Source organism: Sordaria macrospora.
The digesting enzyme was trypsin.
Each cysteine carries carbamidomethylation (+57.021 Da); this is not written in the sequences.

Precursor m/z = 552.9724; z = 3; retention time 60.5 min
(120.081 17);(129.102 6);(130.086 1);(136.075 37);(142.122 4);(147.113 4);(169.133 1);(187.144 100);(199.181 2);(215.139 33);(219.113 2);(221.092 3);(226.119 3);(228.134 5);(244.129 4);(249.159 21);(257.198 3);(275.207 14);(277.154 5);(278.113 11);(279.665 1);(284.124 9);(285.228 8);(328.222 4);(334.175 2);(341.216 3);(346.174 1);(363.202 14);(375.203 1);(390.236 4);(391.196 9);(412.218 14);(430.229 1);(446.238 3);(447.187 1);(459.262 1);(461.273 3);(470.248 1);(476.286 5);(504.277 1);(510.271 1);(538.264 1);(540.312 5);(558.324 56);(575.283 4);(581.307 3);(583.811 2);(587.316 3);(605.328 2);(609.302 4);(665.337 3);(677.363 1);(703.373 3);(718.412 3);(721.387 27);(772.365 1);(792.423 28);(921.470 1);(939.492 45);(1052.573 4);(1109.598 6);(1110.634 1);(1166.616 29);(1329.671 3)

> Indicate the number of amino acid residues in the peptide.
Its length is 15 residues.

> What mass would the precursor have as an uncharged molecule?
By the relation M = (m/z − 1.00728) × 3, M is 1655.895 Da.

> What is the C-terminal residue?
K, that is, lysine.

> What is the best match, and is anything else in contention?
TLLYGGIFAYPADKK [99%]

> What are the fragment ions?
[(120.081, "imm(F)"), (129.102, "y1-H2O"), (130.086, "y1-NH3"), (136.075, "imm(Y)"), (147.113, "y1"), (187.144, "a2"), (215.139, "b2"), (219.113, "FA internal"), (221.092, "YG internal"), (228.134, "GGI internal"), (244.129, "DK internal"), (249.159, "LY-CO internal"), (257.198, "y2-H2O"), (275.207, "y2"), (277.154, "LY internal"), (278.113, "YGG internal"), (279.665, "y5^2"), (284.124, "PAD internal"), (328.222, "b3"), (334.175, "LYG internal"), (375.203, "GGIF internal"), (390.236, "y3"), (391.196, "LYGG internal"), (412.218, "PADK internal"), (447.187, "YPAD internal"), (461.273, "y4"), (470.248, "y8^2"), (540.312, "y5-H2O"), (558.324, "y5"), (583.811, "y11^2"), (587.316, "b6-H2O"), (605.328, "b6"), (703.373, "y6-H2O"), (718.412, "b7"), (721.387, "y6"), (792.423, "y7"), (939.492, "y8"), (1052.573, "y9"), (1109.598, "y10"), (1166.616, "y11"), (1329.671, "y12")]